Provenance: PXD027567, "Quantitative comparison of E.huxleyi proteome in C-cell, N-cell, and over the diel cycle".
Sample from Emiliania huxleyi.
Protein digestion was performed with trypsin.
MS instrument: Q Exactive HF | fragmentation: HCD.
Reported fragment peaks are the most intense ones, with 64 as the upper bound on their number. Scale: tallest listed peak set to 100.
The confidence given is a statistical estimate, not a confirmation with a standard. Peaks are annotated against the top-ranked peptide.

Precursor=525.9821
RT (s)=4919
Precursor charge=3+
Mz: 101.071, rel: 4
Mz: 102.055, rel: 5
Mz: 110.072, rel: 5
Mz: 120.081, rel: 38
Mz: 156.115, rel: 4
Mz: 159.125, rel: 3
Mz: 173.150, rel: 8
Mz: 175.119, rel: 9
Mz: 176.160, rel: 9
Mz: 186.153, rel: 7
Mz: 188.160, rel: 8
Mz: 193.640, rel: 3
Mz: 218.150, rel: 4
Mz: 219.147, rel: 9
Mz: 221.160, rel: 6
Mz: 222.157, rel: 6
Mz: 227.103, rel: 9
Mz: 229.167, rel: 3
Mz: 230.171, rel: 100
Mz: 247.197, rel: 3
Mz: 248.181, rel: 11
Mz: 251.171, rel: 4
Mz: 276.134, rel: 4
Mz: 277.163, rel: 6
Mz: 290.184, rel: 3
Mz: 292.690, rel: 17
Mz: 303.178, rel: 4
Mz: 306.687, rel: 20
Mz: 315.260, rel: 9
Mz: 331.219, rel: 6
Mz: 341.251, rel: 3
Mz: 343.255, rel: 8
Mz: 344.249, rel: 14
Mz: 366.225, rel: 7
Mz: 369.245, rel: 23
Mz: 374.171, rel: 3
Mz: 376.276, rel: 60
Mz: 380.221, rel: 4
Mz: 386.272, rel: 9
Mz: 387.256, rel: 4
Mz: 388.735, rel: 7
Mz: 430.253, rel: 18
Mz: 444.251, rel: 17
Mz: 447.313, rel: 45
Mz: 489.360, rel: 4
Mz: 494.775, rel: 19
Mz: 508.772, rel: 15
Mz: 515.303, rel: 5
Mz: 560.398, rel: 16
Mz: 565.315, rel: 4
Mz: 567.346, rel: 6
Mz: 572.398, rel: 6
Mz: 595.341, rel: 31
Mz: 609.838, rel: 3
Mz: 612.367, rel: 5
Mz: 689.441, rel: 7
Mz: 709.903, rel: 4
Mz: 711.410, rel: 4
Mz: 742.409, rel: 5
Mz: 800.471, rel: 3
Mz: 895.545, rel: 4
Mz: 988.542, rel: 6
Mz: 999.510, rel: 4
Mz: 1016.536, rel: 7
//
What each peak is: imm Q at 101.071, imm E at 102.055, imm F at 120.081, b1²⁺ at 193.640, internal-PE at 227.103, cleaved tag at 230.171, internal-FQ at 276.134, b3²⁺ at 306.687, internal-PEF at 374.171, y1 at 376.276, b4²⁺ at 380.221, b1 at 386.272, b5²⁺ at 444.251, y2 at 447.313, b6²⁺ at 508.772, y3 at 560.398, b7²⁺ at 565.315, b3-NH3 at 595.341, b3 at 612.367, y4 at 689.441, b4-NH3 at 742.409, y5-NH3 at 800.471, a6 at 988.542, b6-NH3 at 999.510, b6 at 1016.536
Putative peptide: (tmt)-RPEFQELAK(tmt)
Estimated probability: 99%
Alternative assignments: n/a
Modifications: a TMT 6/10/11-plex tag on the N-terminus and a TMT 6/10/11-plex tag on K9 | Formula: C66[13C]8H120N16[15N]2O19 | Bond coverage: 7 of 8 | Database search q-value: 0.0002 | Protein: Elongation factor Ts, mitochondrial (EMIHUDRAFT_439791, R1FWF4) | Residues: 123-131 | Organism: Emiliania huxleyi | Measured neutral mass: 1574.924 Da